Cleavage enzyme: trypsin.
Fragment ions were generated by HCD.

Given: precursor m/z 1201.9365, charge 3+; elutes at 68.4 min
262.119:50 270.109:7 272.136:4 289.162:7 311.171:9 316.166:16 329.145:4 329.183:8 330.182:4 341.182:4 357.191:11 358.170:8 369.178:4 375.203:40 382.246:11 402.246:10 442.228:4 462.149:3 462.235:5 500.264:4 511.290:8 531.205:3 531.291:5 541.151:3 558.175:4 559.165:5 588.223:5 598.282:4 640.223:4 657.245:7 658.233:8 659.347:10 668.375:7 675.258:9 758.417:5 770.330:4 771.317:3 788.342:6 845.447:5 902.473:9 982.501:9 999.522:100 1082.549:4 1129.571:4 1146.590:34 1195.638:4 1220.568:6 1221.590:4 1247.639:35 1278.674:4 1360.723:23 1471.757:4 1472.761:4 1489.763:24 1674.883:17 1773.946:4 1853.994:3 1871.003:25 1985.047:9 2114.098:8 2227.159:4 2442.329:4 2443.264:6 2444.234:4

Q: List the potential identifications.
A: NFLSGSDDNVISQIENPVK(cam)ELTFPGSVQEINR 90%

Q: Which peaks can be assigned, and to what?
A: y2+ = 289.162 | y3+ = 402.246 | y4+ = 531.291 | y5+ = 659.347 | y6+ = 758.417 | y7+ = 845.447 | y8+ = 902.473 | y9+ = 999.522 | y9++ = 500.264 | y10+ = 1146.590 | y11+ = 1247.639 | y12+ = 1360.723 | y13+ = 1489.763 | y14+ = 1674.883 | y15+ = 1773.946 | y16+ = 1871.003 | y17+ = 1985.047 | y18+ = 2114.098 | y19+ = 2227.159 | b2+ = 262.119 | b3+ = 375.203 | b4+ = 462.235 | y2-NH3+ = 272.136 | y9-NH3+ = 982.501 | y10-NH3+ = 1129.571 | y13-H2O+ = 1471.757 | b3-H2O+ = 357.191 | int NPV = 311.171 | int DNV = 329.145 | int ISQ = 329.183 | int PGSV = 341.182 | int PVK(cam) = 382.246 | int DNVI = 442.228 | int PVK(cam)E = 511.290 | int PGSVQE = 598.282 | y13-H2O+ isotope = 1472.761

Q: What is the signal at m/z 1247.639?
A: The identity of the m/z 1247.639 peak is y11+: the last 11 residues (TFPGSVQEINR), charge 1+.